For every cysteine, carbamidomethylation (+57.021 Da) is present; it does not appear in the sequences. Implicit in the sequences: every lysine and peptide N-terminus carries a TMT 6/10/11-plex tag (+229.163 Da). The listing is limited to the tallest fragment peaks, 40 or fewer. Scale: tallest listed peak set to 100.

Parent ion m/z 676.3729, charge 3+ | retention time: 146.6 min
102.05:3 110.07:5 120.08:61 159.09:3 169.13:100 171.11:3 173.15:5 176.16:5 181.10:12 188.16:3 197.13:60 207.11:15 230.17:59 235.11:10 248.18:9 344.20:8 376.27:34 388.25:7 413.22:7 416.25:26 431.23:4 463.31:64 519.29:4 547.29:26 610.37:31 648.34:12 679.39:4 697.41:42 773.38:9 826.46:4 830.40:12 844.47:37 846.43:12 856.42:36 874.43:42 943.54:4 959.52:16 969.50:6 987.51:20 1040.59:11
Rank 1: WMEPTIPVFSFSK (99%)
Modified residues: only the fixed ones
Formula: C92[13C]8H149N17[15N]2O23S
Mass error: -1.7 ppm
Cleavages seen: 11 of 12
Organism: Mus musculus
Peak identities: 102.05 -> Imm-E | 120.08 -> Imm-F | 159.09 -> Imm-W | 169.13 -> int PV-CO | 197.13 -> int PV | 207.11 -> int FS-CO | 230.17 -> whole tag | 235.11 -> int FS | 344.20 -> int PVF | 376.27 -> y1 | 388.25 -> a1 | 416.25 -> b1 | 431.23 -> int PVFS | 463.31 -> y2 | 519.29 -> a2 | 547.29 -> b2 | 610.37 -> y3 | 648.34 -> a3 | 679.39 -> y4-H2O | 697.41 -> y4 | 773.38 -> b4 | 826.46 -> y5-H2O | 844.47 -> y5 | 846.43 -> a5 | 856.42 -> b5-H2O | 874.43 -> b5 | 943.54 -> y6 | 959.52 -> a6 | 969.50 -> b6-H2O | 987.51 -> b6 | 1040.59 -> y7

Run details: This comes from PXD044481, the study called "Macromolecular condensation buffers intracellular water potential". The analysed material came from Mus musculus. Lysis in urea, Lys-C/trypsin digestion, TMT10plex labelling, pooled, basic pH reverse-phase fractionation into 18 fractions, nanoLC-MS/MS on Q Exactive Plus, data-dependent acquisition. Sample conditions: material: primary lung fibroblasts; tmt channels: control, hypoosmotic, hyperosmotic, low temperature, high temperature (duplicates) mixed in one run. Proteolysis was carried out with trypsin. Acquired with HCD fragmentation.